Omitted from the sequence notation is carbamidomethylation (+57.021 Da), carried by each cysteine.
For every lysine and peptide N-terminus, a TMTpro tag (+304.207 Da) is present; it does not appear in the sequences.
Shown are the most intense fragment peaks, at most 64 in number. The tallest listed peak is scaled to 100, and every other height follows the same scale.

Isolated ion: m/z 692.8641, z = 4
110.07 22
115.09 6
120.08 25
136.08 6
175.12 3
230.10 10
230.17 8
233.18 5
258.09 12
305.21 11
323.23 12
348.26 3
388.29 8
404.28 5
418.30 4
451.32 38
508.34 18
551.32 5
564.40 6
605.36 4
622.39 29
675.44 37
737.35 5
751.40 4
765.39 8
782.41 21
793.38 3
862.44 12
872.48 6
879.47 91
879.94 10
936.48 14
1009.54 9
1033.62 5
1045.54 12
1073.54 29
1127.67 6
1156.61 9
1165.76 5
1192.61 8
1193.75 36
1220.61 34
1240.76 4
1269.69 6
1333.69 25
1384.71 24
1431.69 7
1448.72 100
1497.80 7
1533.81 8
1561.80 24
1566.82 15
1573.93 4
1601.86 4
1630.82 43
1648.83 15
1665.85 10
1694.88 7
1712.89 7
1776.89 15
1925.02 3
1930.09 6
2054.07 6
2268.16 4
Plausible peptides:
* VM[+15.9949]AEANHFIDLSQIPCNGK, confident, 99%
Formula: C108[13C]14H196N28[15N]4O36S2 | Precursor mass error: -0.3 ppm | Species: Rattus norvegicus | Measured neutral mass: 2767.427 Da | Order not fixed by the main ion series: A3-E4, A5-N6
Fragment annotation:
110.07 22 immonium H
115.09 6 none
120.08 25 immonium F
136.08 6 none
175.12 3 none
230.10 10 int PC-CO
230.17 8 none
233.18 5 none
258.09 12 int PC
305.21 11 tag ion
323.23 12 none
348.26 3 none
388.29 8 none
404.28 5 b1
418.30 4 none
451.32 38 y1
508.34 18 y2
551.32 5 b2
564.40 6 none
605.36 4 y3-NH3
622.39 29 y3
675.44 37 none
737.35 5 none
751.40 4 b4
765.39 8 y4-NH3
782.41 21 y4
793.38 3 none
862.44 12 y5-NH3
872.48 6 b6-CH4SO
879.47 91 y5
879.94 10 b13-H2O^2
936.48 14 b6
1009.54 9 b7-CH4SO
1033.62 5 none
1045.54 12 a7
1073.54 29 b7
1127.67 6 none
1156.61 9 b8-CH4SO
1165.76 5 none
1192.61 8 a8
1193.75 36 none
1220.61 34 b8
1240.76 4 none
1269.69 6 b9-CH4SO
1333.69 25 b9
1384.71 24 prec^2
1431.69 7 b10-NH3
1448.72 100 b10
1497.80 7 b11-CH4SO
1533.81 8 a11
1561.80 24 b11
1566.82 15 none
1573.93 4 none
1601.86 4 none
1630.82 43 b12-H2O
1648.83 15 b12
1665.85 10 none
1694.88 7 none
1712.89 7 b13-CH4SO
1776.89 15 b13
1925.02 3 none
1930.09 6 none
2054.07 6 none
2268.16 4 none

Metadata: Species sampled: Rattus norvegicus. Digest: trypsin. Instrument: Q Exactive HF.